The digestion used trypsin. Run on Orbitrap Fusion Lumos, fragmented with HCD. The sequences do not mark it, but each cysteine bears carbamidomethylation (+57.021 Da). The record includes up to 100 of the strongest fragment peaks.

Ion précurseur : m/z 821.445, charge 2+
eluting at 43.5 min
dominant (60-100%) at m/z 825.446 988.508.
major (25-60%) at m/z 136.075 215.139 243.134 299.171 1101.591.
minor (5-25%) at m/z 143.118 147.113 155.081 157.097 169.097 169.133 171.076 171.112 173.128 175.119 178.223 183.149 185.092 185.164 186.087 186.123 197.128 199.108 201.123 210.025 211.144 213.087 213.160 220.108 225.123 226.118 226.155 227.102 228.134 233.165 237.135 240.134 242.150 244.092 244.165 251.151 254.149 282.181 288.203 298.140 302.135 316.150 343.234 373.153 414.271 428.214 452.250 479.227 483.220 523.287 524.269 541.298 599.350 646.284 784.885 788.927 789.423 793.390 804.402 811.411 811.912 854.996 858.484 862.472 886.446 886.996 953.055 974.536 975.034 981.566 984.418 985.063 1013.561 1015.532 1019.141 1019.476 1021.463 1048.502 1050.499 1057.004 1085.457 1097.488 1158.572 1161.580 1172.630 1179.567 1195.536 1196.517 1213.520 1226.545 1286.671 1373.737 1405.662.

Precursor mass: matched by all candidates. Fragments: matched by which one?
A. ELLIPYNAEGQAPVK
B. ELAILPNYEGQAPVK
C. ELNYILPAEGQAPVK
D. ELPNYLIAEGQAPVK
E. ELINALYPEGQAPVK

The answer is E, ELINALYPEGQAPVK. For the b and y ions, the match counts are 6 for A, 5 for B, 5 for C, 5 for D and 11 for E.

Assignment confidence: near certain
Peak labels:
| m/z | ion |
|---|---|
| 136.075 | immonium Y |
| 147.113 | y1 |
| 215.139 | a2 |
| 225.123 | b2-H2O |
| 243.134 | b2 |
| 299.171 | int. INA |
| 343.234 | y3 |
| 414.271 | y4 |
| 452.250 | b4-H2O |
| 483.220 | int. PEGQA |
| 523.287 | b5-H2O |
| 524.269 | b5-NH3 |
| 541.298 | b5 |
| 599.350 | y6 |
| 825.446 | y8 |
| 988.508 | y9 |
| 1101.591 | y10 |
| 1172.630 | y11 |
| 1286.671 | y12 |